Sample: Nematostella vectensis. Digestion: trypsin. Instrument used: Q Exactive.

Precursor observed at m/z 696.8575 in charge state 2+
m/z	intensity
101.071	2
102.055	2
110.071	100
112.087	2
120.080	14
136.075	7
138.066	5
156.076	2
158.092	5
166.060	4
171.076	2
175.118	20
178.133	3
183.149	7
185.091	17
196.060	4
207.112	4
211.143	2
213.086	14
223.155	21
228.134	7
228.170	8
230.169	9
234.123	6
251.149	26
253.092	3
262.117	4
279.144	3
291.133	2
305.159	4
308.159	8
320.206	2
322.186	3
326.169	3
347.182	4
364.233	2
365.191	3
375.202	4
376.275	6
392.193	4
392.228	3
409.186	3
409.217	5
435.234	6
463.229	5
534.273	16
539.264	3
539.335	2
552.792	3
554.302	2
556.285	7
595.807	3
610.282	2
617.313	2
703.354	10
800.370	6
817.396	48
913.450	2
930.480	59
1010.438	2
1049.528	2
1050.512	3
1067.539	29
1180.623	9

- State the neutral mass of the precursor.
  M = (m/z − 1.00728) × 2 = 1391.700 Da.

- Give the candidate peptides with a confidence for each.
  DPLHLNFFSFR (confidence 99%)

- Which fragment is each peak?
  imm(H): 110.071
imm(R-NH3): 112.087
imm(F): 120.080
y1-NH3+: 158.092
y1+: 175.118
PL-CO internal: 183.149
a2+: 185.091
PL internal: 211.143
b2+: 213.086
LH-CO internal: 223.155
LN internal: 228.134
NF-CO internal: 234.123
LH internal: 251.149
NF internal: 262.117
y2-NH3+: 305.159
b3-H2O+: 308.159
y2+: 322.186
b3+: 326.169
LHL internal: 364.233
HLN internal: 365.191
LNF internal: 375.202
y3-NH3+: 392.193
NFF internal: 409.186
y3+: 409.217
a4+: 435.234
b4+: 463.229
y8++: 534.273
y4-NH3+: 539.264
y4+: 556.285
y5+: 703.354
y6-NH3+: 800.370
y6+: 817.396
y7-NH3+: 913.450
y7+: 930.480
y8-H2O+: 1049.528
y8-NH3+: 1050.512
y8+: 1067.539
y9+: 1180.623

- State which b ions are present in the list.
  b2, b3 and b4.

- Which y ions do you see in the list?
  y1, y2, y3, y4, y5, y6, y7, y8 and y9.

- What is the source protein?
  ZU5 domain-containing protein (NEMVEDRAFT_v1g92223, A7RSW5), residues 418 to 428 (shared; other genes: 1).